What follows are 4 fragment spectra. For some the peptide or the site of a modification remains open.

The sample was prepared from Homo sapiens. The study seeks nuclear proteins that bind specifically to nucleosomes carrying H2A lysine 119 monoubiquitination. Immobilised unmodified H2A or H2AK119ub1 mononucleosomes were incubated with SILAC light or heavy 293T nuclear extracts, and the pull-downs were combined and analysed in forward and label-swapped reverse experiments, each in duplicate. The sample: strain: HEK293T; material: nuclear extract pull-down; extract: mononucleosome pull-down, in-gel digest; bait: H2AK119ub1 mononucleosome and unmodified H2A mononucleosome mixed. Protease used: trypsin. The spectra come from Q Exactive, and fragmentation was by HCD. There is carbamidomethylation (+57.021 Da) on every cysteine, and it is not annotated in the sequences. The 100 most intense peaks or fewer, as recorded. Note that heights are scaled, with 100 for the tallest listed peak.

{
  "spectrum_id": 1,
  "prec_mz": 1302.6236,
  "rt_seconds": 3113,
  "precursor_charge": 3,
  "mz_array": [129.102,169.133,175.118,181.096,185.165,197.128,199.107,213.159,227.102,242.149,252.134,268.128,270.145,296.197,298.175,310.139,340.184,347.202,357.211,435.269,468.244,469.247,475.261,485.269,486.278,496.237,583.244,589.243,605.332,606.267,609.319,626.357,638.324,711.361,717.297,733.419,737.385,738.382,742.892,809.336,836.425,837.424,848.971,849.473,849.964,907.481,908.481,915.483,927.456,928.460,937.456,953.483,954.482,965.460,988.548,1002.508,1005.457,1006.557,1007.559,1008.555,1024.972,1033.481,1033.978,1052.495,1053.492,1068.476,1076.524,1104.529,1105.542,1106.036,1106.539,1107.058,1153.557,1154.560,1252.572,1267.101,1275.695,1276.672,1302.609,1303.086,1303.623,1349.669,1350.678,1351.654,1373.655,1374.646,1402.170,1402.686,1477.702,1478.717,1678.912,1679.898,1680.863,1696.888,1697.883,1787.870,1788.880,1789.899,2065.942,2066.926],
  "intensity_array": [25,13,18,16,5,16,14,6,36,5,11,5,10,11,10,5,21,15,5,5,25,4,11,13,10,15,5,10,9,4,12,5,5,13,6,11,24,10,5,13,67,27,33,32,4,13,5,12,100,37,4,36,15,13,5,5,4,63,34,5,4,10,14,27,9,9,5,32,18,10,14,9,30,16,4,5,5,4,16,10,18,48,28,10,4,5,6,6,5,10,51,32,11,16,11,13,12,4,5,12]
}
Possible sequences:
#1 S[Phospho]SVKTPEPVVPTAPELQPSTSTDQPVTSEPTYQATR (about even)
#2 SSVKT[Phospho]PEPVVPTAPELQPSTSTDQPVTSEPTYQATR (less likely)
#3 SS[Phospho]VKTPEPVVPTAPELQPSTSTDQPVTSEPTYQATR (less likely)
Protein's organism: Homo sapiens
What each peak is, taking the likeliest candidate: 175.118 y1, 252.134 PTA-H2O internal, 270.145 PTA internal, 296.197 PVV internal, 298.175 VPT internal, 340.184 PEL internal, 347.202 y3, 468.244 PELQ internal, 469.247 PELQ internal 13C, 475.261 y4, 485.269 b5-H3PO4, 496.237 PTAPE internal, 583.244 b5, 589.243 PSTSTD internal, 609.319 PTAPEL internal, 638.324 y5, 711.361 b7-H3PO4, 809.336 b7, 836.425 y7, 837.424 y7 13C, 907.481 b9-H3PO4, 908.481 b9-H3PO4 13C, 965.460 y8, 1005.457 b9, 1006.557 b10-H3PO4, 1007.559 b10-H3PO4 13C, 1008.555 b10-H3PO4 13C2, 1024.972 y19-NH3²⁺, 1033.481 y19²⁺, 1033.978 y19²⁺ 13C, 1052.495 y9, 1053.492 y9 13C, 1104.529 b10, 1105.542 b10 13C, 1106.539 b10 13C2, 1107.058 b21²⁺, 1153.557 y10, 1154.560 y10 13C, 1267.101 y23²⁺, 1275.695 b13-H3PO4, 1349.669 y12, 1350.678 y12 13C, 1373.655 b13, 1477.702 y13, 2065.942 y19

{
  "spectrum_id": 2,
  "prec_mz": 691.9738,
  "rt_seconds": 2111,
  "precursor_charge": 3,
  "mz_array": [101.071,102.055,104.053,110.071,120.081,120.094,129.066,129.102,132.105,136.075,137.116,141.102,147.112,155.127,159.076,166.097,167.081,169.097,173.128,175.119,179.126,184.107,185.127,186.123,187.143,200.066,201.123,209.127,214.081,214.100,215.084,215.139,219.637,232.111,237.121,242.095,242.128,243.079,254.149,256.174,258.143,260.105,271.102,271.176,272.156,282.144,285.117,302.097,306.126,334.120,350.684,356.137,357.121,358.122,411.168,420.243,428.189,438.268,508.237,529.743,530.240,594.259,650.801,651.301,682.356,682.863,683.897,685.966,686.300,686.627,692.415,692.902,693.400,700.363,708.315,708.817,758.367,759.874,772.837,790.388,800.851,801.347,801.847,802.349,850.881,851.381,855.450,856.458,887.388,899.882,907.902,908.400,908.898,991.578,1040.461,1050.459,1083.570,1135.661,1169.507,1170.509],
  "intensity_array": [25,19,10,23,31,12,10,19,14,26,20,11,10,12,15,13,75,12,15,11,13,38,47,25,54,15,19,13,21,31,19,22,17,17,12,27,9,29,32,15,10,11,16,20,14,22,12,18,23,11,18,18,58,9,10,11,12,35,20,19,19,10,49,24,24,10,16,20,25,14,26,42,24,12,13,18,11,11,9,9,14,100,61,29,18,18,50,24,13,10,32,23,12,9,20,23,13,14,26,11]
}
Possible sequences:
#1 QMNVGEDLENEDFDSR[Label:13C(6)15N(4)]R[Label:13C(6)15N(4)] (almost certain)
Monoisotopic mass: 2072.8972 Da
Protein's organism: Homo sapiens
What each peak is: 101.071 a1, 102.055 imm(E), 104.053 imm(M), 120.081 imm(F), 185.127 y1, 219.637 y3²⁺, 232.111 a2, 242.095 b2-H2O, 243.079 b2-NH3, 260.105 b2, 302.097 GED internal, 350.684 y5²⁺, 356.137 b3-H2O, 357.121 b3-NH3, 358.122 b3-NH3 13C, 438.268 y3, 529.743 y8²⁺, 530.240 y8²⁺ 13C, 594.259 y9²⁺, 650.801 y10²⁺, 651.301 y10²⁺ 13C, 682.356 y5-H2O, 685.966 precursor-H2O³⁺, 686.300 precursor-H2O³⁺ 13C, 700.363 y5, 708.315 y11²⁺, 708.817 y11²⁺ 13C, 772.837 y12²⁺, 801.347 y13²⁺, 801.847 y13²⁺ 13C, 802.349 y13²⁺ 13C2, 850.881 y14²⁺, 851.381 y14²⁺ 13C, 887.388 b8, 907.902 y15²⁺, 908.400 y15²⁺ 13C, 908.898 y15²⁺ 13C2, 1040.461 y8-H2O, 1169.507 y9-H2O, 1170.509 y9-H2O 13C

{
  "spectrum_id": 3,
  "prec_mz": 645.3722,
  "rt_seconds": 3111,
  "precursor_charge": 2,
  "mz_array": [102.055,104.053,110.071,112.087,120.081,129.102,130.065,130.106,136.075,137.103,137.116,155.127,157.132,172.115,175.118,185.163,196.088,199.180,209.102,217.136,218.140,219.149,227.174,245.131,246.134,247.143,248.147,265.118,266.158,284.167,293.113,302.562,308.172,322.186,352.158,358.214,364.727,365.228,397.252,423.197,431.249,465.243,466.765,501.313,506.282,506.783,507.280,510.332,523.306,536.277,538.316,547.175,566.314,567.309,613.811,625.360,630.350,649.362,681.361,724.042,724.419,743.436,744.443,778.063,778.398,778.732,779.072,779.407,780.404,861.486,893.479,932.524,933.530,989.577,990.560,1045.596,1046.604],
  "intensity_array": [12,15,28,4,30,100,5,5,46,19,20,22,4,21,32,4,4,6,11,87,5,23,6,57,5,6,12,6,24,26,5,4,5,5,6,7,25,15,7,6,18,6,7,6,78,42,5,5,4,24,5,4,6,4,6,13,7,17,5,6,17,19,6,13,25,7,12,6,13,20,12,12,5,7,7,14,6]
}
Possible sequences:
#1 MLLAHVDLIEK[Label:13C(6)15N(2)] (almost certain)
Monoisotopic mass: 1288.7304 Da
Protein's organism: Homo sapiens
What each peak is: 102.055 imm(E), 104.053 imm(M), 110.071 imm(H), 137.116 y1-H2O, 155.127 y1, 217.136 a2, 218.140 a2 13C, 245.131 b2, 246.134 b2 13C, 266.158 y2-H2O, 284.167 y2, 308.172 AHV internal, 322.186 LAH internal, 352.158 HVD internal, 358.214 b3, 397.252 y3, 423.197 AHVD internal, 431.249 y7²⁺, 465.243 HVDL internal, 466.765 y8²⁺, 510.332 y4, 523.306 y9²⁺, 538.316 a5, 566.314 b5, 625.360 y5, 724.419 y6, 780.404 b7, 861.486 y7, 893.479 b8, 932.524 y8, 933.530 y8 13C, 1045.596 y9, 1046.604 y9 13C

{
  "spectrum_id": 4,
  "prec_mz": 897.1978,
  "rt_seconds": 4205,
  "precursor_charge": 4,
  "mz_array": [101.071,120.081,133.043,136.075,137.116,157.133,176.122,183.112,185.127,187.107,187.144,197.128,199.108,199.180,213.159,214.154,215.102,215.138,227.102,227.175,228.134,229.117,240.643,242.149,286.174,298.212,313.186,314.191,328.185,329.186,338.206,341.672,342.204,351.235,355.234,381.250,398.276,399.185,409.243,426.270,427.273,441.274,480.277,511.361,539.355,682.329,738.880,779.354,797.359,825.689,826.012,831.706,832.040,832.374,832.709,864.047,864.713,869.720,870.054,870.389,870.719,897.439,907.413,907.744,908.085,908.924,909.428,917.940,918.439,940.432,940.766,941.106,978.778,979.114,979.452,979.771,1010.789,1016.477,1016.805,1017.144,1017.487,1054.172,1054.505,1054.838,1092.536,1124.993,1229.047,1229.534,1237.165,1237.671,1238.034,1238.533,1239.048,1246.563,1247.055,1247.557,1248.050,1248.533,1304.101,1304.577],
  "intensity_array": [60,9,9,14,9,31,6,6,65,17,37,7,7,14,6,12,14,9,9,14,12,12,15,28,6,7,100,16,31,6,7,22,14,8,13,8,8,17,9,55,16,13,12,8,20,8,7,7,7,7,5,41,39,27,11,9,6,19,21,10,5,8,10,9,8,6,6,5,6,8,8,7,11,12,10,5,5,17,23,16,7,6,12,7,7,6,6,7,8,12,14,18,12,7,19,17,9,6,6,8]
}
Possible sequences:
#1 ALQLILDVLNPETSEDENDR[Label:13C(6)15N(4)]VVVTDDSDER[Label:13C(6)15N(4)]R[Label:13C(6)15N(4)] (almost certain)
Monoisotopic mass: 3584.7584 Da
Protein's organism: Homo sapiens
What each peak is: 101.071 imm(Q), 157.133 a2, 176.122 y2²⁺, 185.127 b2, 187.107 DV-CO internal, 199.108 y4³⁺, 199.180 LI-CO internal, 213.159 VL internal, 214.154 LQ-CO internal, 215.102 DV internal, 227.102 PE internal, 227.175 LI internal, 228.134 LN internal, 229.117 LD internal, 240.643 y3²⁺, 242.149 LQ internal, 298.212 VVV internal, 313.186 b3, 314.191 b3 13C, 328.185 LDV internal, 329.186 LDV internal 13C, 341.672 y5²⁺, 342.204 ILD internal, 351.235 y2, 355.234 LQL internal, 398.276 a4, 399.185 y6²⁺, 409.243 b4-NH3, 426.270 b4, 427.273 b4 13C, 480.277 y3, 511.361 a5, 539.355 b5, 682.329 y5, 738.880 y12²⁺, 779.354 y6-H2O, 797.359 y6, 831.706 y21³⁺, 832.040 y21³⁺ 13C, 832.374 y21³⁺ 13C2, 832.709 y21³⁺ 13C3, 869.720 y22³⁺, 870.054 y22³⁺ 13C, 870.389 y22³⁺ 13C2, 870.719 y22³⁺ 13C3, 907.413 y23³⁺, 907.744 y23³⁺ 13C, 908.085 y23³⁺ 13C2, 908.924 y15-H2O²⁺, 909.428 y15-H2O²⁺ 13C, 917.940 y15²⁺, 918.439 y15²⁺ 13C, 940.432 y24³⁺, 940.766 y24³⁺ 13C, 941.106 y24³⁺ 13C2, 978.778 y25³⁺, 979.114 y25³⁺ 13C, 979.452 y25³⁺ 13C2, 1016.477 y26³⁺, 1016.805 y26³⁺ 13C, 1017.144 y26³⁺ 13C2, 1017.487 y26³⁺ 13C3, 1054.172 y27³⁺, 1054.505 y27³⁺ 13C, 1054.838 y27³⁺ 13C2, 1124.993 y19-H2O²⁺, 1238.034 y21-H2O²⁺, 1238.533 y21-H2O²⁺ 13C, 1247.055 y21²⁺, 1247.557 y21²⁺ 13C, 1248.050 y21²⁺ 13C2